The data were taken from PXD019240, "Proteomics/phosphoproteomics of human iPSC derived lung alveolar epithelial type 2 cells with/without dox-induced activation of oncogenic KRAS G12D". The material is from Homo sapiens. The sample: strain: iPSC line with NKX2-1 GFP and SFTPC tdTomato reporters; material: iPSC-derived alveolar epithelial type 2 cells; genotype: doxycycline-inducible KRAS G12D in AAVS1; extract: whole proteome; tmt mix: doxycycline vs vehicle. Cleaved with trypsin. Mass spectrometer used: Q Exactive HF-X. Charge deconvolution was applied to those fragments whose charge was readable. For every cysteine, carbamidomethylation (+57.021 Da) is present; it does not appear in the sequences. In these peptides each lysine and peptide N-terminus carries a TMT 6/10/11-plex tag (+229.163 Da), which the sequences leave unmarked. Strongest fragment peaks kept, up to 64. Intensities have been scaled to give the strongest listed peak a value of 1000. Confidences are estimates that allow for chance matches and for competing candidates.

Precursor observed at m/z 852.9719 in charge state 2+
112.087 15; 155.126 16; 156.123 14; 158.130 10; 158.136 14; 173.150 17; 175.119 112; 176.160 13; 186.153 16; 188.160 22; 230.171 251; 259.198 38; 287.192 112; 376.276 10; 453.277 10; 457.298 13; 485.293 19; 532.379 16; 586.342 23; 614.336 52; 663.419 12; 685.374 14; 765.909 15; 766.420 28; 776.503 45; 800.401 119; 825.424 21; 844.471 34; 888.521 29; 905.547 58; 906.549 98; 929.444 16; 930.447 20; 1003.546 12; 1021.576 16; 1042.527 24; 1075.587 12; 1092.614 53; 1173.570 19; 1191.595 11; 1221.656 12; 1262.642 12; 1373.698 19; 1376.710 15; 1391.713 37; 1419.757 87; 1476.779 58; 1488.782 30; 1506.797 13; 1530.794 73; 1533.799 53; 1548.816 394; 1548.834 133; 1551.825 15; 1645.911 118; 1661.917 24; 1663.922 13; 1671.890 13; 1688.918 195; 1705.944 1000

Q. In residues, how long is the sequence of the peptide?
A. 11 residues in total.

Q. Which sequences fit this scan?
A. GPTEADELMKR (secure)

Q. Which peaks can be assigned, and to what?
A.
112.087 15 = imm. R-NH3; 155.126 16 = n/a; 156.123 14 = n/a; 158.130 10 = n/a; 158.136 14 = n/a; 173.150 17 = n/a; 175.119 112 = y1; 176.160 13 = n/a; 186.153 16 = n/a; 188.160 22 = n/a; 230.171 251 = whole tag; 259.198 38 = a1; 287.192 112 = b1; 376.276 10 = n/a; 453.277 10 = y5(2+); 457.298 13 = a3; 485.293 19 = b3; 532.379 16 = y2; 586.342 23 = a4; 614.336 52 = b4; 663.419 12 = y3; 685.374 14 = b5; 765.909 15 = n/a; 766.420 28 = n/a; 776.503 45 = y4; 800.401 119 = b6; 825.424 21 = n/a; 844.471 34 = n/a; 888.521 29 = y5-NH3; 905.547 58 = y5; 906.549 98 = n/a; 929.444 16 = b7; 930.447 20 = n/a; 1003.546 12 = y6-NH3; 1021.576 16 = n/a; 1042.527 24 = b8; 1075.587 12 = n/a; 1092.614 53 = n/a; 1173.570 19 = b9; 1191.595 11 = n/a; 1221.656 12 = n/a; 1262.642 12 = n/a; 1373.698 19 = n/a; 1376.710 15 = n/a; 1391.713 37 = n/a; 1419.757 87 = n/a; 1476.779 58 = n/a; 1488.782 30 = n/a; 1506.797 13 = n/a; 1530.794 73 = n/a; 1533.799 53 = n/a; 1548.816 394 = n/a; 1548.834 133 = n/a; 1551.825 15 = n/a; 1645.911 118 = n/a; 1661.917 24 = n/a; 1663.922 13 = n/a; 1671.890 13 = n/a; 1688.918 195 = n/a; 1705.944 1000 = n/a